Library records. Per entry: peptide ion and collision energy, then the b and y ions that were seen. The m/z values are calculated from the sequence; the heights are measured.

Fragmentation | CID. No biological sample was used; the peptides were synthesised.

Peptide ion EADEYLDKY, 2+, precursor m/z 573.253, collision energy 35
182.0812 66 y1
201.0870 4 b2
310.1761 45 y2
316.1139 2 b3
351.1789 1 y5 2+
425.2031 100 y3
445.1565 7 b4
473.2137 32 y7 2+
482.7166 59 b8 2+
538.2871 81 y4
608.2198 7 b5
701.3505 54 y5
721.3039 13 b6
830.3931 11 y6
836.3309 46 b7
945.4200 18 y7
964.4258 62 b8
1016.4571 2 y8

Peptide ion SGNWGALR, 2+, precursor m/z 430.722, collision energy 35
145.0608 4 b2
175.1190 7 y1
259.1037 15 b3
288.2030 13 y2
359.2401 52 y3
387.2063 3 y7 2+
416.2616 100 y4
445.1830 26 b4
502.2045 4 b5
573.2416 2 b6
602.3409 49 y5
686.3256 3 b7
716.3839 7 y6
773.4053 1 y7

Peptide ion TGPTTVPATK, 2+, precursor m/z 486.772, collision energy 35
147.1128 1 y1
159.0764 1 b2
248.1605 1 y2
256.1292 1 b3
258.1630 1 y5 2+
319.1976 1 y3
357.1768 2 b4
359.2107 1 y7 2+
407.7371 100 y8 2+
416.2504 18 y4
436.2478 4 y9 2+
458.2245 2 b5
515.3188 9 y5
557.2930 5 b6
616.3665 9 y6
654.3457 1 b7
717.4141 3 y7
725.3828 1 b8
814.4669 4 y8
826.4305 1 b9
871.4883 1 y9

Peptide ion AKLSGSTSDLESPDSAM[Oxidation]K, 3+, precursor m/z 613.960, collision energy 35
183.0963 1 y3 2+
200.1394 4 b2
229.1421 1 b5 2+
284.1258 1 y5 2+
294.1482 4 y2
313.2234 3 b3
323.1819 2 b7 2+
332.6522 48 y6 2+
365.1853 2 y3
376.1682 67 y7 2+
400.2554 5 b4
424.2114 7 b9 2+
440.6895 7 y8 2+
452.2173 13 y4
457.2769 3 b5
480.7535 18 b10 2+
497.2315 7 y9 2+
544.3090 5 b6
545.2748 49 b11 2+
554.7450 3 y10 2+
567.2443 11 y5
588.7908 42 b12 2+
598.2610 4 y11 2+
637.3171 2 b13 2+
645.3566 2 b7
664.2971 100 y6
692.3008 1 y13 2+
694.8306 6 b14 2+
720.8116 4 y14 2+
732.3887 4 b8
738.3466 1 b15 2+
751.3291 89 y7
764.3276 3 y15 2+
773.8652 2 b16 2+
820.8696 7 y16 2+
847.3829 37 b17 2+
847.4156 37 b9
880.3717 30 y8
884.9171 1 y17 2+
960.4996 20 b10
993.4557 2 y9
1089.5422 26 b11
1108.4827 1 y10
1176.5742 11 b12
1195.5148 1 y11
1383.5944 1 y13
1388.6539 1 b14
1475.6860 1 b15

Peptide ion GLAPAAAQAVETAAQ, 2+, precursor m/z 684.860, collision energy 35
218.1135 10 y2
242.1499 12 b3
289.1506 5 y3
339.2027 3 b4
390.1983 21 y4
410.2398 13 b5
481.2769 37 b6
519.2409 76 y5
552.3140 45 b7
618.3093 32 y6
680.3726 1 b8
689.3464 2 y7
751.4097 30 b9
817.4050 45 y8
850.4781 100 b10
888.4421 44 y9
959.4792 21 y10
979.5208 38 b11
1030.5164 1 y11
1080.5684 14 b12
1127.5691 58 y12
1151.6055 34 b13
1198.6062 1 y13
1222.6426 72 b14